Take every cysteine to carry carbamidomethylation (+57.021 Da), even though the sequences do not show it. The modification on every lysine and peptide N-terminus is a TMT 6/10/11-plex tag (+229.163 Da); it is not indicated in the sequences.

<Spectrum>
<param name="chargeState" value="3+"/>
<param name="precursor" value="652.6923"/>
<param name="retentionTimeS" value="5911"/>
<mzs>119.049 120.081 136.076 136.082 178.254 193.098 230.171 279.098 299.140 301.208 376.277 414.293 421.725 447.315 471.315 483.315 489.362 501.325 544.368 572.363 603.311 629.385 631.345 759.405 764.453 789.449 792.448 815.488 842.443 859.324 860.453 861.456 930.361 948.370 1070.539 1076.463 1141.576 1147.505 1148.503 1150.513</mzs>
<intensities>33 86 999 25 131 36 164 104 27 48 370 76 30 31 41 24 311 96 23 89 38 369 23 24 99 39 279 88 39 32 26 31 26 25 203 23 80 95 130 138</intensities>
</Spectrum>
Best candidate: ALSAGYYDAYYLK
How sure: very high
Chemical formula: C88[13C]8H140N16[15N]2O25
Monoisotopic mass: 1955.0446 Da
Matched intensity: 75%
Bond coverage: 10 of 12
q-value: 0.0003
From protein: Glutamyl-tRNA(Gln) amidotransferase subunit A (gatA, B8FP46)
Residues: 365-377
Protein's organism: Desulfitobacterium hafniense
Precursor neutral mass: 1955.055 Da
Termini: one end was not made by the enzyme
Stretches of unproven order: Y7-D8
Marked peaks: 136.076 is immonium Y | 230.171 is tag ion | 279.098 is internal-YD | 301.208 is b1 | 376.277 is y1 | 414.293 is b2 | 483.315 is b3-H2O | 489.362 is y2 | 501.325 is b3 | 544.368 is a4 | 572.363 is b4 | 629.385 is b5 | 764.453 is a6 | 792.448 is b6 | 815.488 is y4 | 1070.539 is b8 | 1141.576 is b9

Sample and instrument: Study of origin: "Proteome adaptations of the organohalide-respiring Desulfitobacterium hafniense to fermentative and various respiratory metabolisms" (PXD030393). This one is from Desulfitobacterium hafniense DCB-2. Sample details: strain: DCB-2; material: cells; extract: OFF-Gel peptide fraction; fraction: 06. Cleavage enzyme: trypsin. Instrument: Orbitrap Fusion Lumos, HCD.